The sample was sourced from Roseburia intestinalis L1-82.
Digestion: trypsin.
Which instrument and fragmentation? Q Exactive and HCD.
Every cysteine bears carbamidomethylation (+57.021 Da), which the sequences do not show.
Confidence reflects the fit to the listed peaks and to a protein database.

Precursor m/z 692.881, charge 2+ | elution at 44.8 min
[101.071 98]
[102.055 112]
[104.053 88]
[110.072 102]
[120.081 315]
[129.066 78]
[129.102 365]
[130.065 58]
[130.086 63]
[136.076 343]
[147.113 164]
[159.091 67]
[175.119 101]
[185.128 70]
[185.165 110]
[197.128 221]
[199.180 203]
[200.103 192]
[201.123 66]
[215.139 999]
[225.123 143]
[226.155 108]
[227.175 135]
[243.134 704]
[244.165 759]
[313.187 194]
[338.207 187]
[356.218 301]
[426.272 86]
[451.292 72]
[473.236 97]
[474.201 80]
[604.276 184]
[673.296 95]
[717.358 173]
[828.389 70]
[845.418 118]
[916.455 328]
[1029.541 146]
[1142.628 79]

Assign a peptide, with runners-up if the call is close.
{"EILLAQIMNDPK": "firm, 99%"}

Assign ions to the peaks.
147.113 y1
244.165 y2
473.236 y4
604.276 y5
717.358 y6
845.418 y7
916.455 y8
1029.541 y9
1142.628 y10
243.134 b2
356.218 b3
129.102 y1-H2O
130.086 y1-NH3
226.155 y2-H2O
828.389 y7-NH3
225.123 b2-H2O
338.207 b3-H2O
451.292 b4-H2O
102.055 a1
215.139 a2
185.128 int(LA)
199.180 int(IL-CO)
200.103 int(AQ)
227.175 int(IL)
313.187 int(LAQ)
426.272 int(LLAQ)
474.201 int(IMND)
101.071 Imm-Q
104.053 Imm-M

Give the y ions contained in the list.
y1, y2, y4, y5, y6, y7, y8, y9 and y10.

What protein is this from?
Elongation factor Ts (tsf, C7GBS4), residues 213 to 224.

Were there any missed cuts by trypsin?
Missed cleavages: none.

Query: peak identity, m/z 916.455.
mz=916.455; ion=y8; description=the last 8 residues (AQIMNDPK), charge 1+